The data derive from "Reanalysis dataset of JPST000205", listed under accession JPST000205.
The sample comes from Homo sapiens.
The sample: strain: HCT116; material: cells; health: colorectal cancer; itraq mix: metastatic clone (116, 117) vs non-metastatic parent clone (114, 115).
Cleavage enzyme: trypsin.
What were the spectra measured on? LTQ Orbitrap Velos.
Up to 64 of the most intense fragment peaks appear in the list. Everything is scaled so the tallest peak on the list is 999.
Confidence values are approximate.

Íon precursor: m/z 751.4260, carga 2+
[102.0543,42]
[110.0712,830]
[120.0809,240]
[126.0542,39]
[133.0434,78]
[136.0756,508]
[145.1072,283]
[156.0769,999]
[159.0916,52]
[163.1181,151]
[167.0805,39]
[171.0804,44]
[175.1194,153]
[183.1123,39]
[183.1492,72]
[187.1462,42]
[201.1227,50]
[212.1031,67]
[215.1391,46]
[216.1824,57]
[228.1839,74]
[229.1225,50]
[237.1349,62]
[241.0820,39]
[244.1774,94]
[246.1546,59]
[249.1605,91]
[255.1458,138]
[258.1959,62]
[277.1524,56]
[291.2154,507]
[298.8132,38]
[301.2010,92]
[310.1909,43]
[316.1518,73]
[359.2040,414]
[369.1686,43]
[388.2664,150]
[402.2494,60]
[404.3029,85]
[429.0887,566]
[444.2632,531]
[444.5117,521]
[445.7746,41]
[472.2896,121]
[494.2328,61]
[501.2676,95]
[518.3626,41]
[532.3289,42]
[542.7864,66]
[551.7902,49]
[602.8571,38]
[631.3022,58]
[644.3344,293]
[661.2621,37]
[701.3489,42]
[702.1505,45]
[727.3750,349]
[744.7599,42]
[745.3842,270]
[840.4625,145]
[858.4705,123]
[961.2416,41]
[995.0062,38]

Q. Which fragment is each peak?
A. {"156.0769": "y1", "110.0712": "immonium H", "136.0756": "immonium Y", "359.2040": "b2", "727.3750": "b6-H2O", "644.3344": "b5", "745.3842": "b6", "840.4625": "b7-H2O", "255.1458": "y2", "858.4705": "b7", "472.2896": "b3", "244.1774": "b1", "249.1605": "internal IY-CO", "237.1349": "y2-H2O", "216.1824": "a1", "277.1524": "internal IY", "215.1391": "internal TI", "187.1462": "internal TI-CO"}

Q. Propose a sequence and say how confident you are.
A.
#1 [+144.1021]-VDIGDTIIYLVH (99%)

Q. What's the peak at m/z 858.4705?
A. m/z 858.4705 is due to b7, that is, the first 7 residues (VDIGDTI), charge 1+.

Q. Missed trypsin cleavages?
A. None.

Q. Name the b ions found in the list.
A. b1, b2, b3, b5, b6 and b7.

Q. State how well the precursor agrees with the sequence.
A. The computed m/z is 751.4228; the error is therefore +4.3 ppm.